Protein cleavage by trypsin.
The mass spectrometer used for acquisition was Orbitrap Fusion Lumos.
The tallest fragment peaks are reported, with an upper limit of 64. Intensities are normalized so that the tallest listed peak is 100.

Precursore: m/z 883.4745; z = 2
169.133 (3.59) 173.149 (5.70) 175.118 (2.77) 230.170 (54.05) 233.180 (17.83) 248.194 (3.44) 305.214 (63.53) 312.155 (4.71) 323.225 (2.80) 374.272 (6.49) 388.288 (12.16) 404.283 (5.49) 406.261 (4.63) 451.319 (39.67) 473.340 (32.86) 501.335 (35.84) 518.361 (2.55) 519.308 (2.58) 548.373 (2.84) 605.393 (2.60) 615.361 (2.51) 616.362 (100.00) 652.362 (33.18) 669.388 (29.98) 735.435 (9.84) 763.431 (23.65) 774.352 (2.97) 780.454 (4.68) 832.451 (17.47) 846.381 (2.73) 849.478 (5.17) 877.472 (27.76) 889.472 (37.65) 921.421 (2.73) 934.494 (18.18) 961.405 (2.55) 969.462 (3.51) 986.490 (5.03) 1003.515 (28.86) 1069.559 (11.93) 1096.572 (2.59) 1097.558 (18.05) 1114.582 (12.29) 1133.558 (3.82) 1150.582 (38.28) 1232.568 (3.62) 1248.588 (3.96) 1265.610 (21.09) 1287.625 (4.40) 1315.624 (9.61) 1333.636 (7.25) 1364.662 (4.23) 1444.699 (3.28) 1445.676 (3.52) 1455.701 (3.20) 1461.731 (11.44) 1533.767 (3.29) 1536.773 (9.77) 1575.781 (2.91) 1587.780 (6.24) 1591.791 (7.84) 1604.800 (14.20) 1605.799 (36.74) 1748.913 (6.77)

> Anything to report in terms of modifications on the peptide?
Yes, the peptide carries a TMTpro tag on the N-terminus, dioxidation on W8 and a TMTpro tag on K9.

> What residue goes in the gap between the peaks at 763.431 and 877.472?
The two peaks differ by 114.041; this matches asparagine (N), residue mass 114.043.

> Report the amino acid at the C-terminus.
Lysine [K].

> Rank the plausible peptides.
[+304.2071]-PVDFNGYW[+31.9898]K[+304.2071] (strong)

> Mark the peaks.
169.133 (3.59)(?) 173.149 (5.70)(?) 175.118 (2.77)(?) 230.170 (54.05)(?) 233.180 (17.83)(?) 248.194 (3.44)(?) 305.214 (63.53)(intact tag) 312.155 (4.71)(?) 323.225 (2.80)(?) 374.272 (6.49)(a1) 388.288 (12.16)(?) 404.283 (5.49)(?) 406.261 (4.63)(?) 451.319 (39.67)(y1) 473.340 (32.86)(a2) 501.335 (35.84)(b2) 518.361 (2.55)(?) 519.308 (2.58)(?) 548.373 (2.84)(?) 605.393 (2.60)(?) 615.361 (2.51)(?) 616.362 (100.00)(b3) 652.362 (33.18)(y2-NH3) 669.388 (29.98)(y2) 735.435 (9.84)(a4) 763.431 (23.65)(b4) 774.352 (2.97)(?) 780.454 (4.68)(?) 832.451 (17.47)(y3) 846.381 (2.73)(?) 849.478 (5.17)(a5) 877.472 (27.76)(b5) 889.472 (37.65)(y4) 921.421 (2.73)(?) 934.494 (18.18)(b6) 961.405 (2.55)(?) 969.462 (3.51)(?) 986.490 (5.03)(y5-NH3) 1003.515 (28.86)(y5) 1069.559 (11.93)(a7) 1096.572 (2.59)(?) 1097.558 (18.05)(b7) 1114.582 (12.29)(?) 1133.558 (3.82)(y6-NH3) 1150.582 (38.28)(y6) 1232.568 (3.62)(?) 1248.588 (3.96)(y7-NH3) 1265.610 (21.09)(y7) 1287.625 (4.40)(a8) 1315.624 (9.61)(b8) 1333.636 (7.25)(?) 1364.662 (4.23)(?) 1444.699 (3.28)(?) 1445.676 (3.52)(?) 1455.701 (3.20)(?) 1461.731 (11.44)(?) 1533.767 (3.29)(?) 1536.773 (9.77)(?) 1575.781 (2.91)(?) 1587.780 (6.24)(?) 1591.791 (7.84)(?) 1604.800 (14.20)(?) 1605.799 (36.74)(?) 1748.913 (6.77)(?)

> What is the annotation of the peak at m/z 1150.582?
The annotation at m/z 1150.582 is y6, which stands for the last 6 residues (FNGYWK), charge 1+.

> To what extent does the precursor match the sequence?
The deviation from the calculated m/z of 883.4739 is +0.7 ppm.